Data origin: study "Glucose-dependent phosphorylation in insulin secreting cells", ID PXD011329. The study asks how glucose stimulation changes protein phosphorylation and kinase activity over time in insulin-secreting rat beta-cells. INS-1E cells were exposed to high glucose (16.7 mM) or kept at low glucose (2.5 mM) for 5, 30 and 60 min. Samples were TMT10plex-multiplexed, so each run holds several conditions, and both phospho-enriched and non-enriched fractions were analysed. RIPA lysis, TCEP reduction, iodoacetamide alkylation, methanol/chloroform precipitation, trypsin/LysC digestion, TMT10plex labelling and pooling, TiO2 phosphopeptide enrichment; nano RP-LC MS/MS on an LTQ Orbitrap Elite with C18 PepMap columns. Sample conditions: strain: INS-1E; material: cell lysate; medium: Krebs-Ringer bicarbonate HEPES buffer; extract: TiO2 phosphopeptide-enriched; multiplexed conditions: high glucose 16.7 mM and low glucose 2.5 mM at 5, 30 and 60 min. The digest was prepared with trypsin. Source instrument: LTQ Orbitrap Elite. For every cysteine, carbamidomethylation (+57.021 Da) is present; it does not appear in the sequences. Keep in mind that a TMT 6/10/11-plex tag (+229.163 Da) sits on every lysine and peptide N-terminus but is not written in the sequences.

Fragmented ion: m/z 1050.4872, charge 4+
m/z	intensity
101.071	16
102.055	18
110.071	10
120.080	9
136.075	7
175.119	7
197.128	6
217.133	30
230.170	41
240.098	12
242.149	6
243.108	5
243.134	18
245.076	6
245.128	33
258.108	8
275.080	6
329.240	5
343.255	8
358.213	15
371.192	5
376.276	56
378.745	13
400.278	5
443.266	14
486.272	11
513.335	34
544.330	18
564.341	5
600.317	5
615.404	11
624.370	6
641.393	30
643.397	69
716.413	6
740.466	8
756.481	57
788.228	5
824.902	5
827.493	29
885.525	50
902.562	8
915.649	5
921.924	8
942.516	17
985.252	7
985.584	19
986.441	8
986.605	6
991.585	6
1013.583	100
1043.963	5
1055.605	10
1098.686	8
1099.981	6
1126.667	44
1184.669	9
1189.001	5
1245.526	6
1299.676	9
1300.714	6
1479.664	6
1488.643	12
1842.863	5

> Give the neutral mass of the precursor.
A neutral mass of 4197.920 Da follows from (m/z − 1.00728) × 4.

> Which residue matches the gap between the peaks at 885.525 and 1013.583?
The gap amounts to 128.058; the matching residue is glutamine (Q) at residue mass 128.059.

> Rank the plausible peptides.
1. LGGSVLEQIPFLQNCEDEDS(ph)DEDDELDSVQHK (very high, 99%)

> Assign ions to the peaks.
y1 = 376.276, y2 = 513.335, y3 = 641.393, y4 = 740.466, y5 = 827.493, y6 = 942.516, y7 = 1055.605, y9 = 1299.676, b1 = 343.255, b2 = 400.278, b4 = 544.330, b5 = 643.397, b6 = 756.481, b7 = 885.525, b8 = 1013.583, b9 = 1126.667, y3-NH3 = 624.370, y15-H3PO4^2 = 986.441, a5 = 615.404, a8 = 985.584, int(PF-CO) = 217.133, int(EQ-H2O) = 240.098, int(QI) = 242.149, int(QN) = 243.108, int(LE) = 243.134, int(ED) = 245.076, int(PF) = 245.128, int(EQ) = 258.108, int(NC) = 275.080, int(IPF) = 358.213, int(LEQ) = 371.192, int(QIPF) = 486.272, int(PFLQN) = 600.317, immonium Q = 101.071, immonium E = 102.055, immonium H = 110.071, immonium F = 120.080, cleaved tag = 230.170

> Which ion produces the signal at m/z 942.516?
The ion y6 gives the peak at m/z 942.516; it corresponds to the last 6 residues (DSVQHK), charge 1+.

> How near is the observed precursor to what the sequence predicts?
That is an error of +5.2 ppm, since the calculated m/z is 1050.4818.

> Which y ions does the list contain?
y1, y2, y3, y4, y5, y6, y7 and y9.

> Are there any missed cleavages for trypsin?
Zero.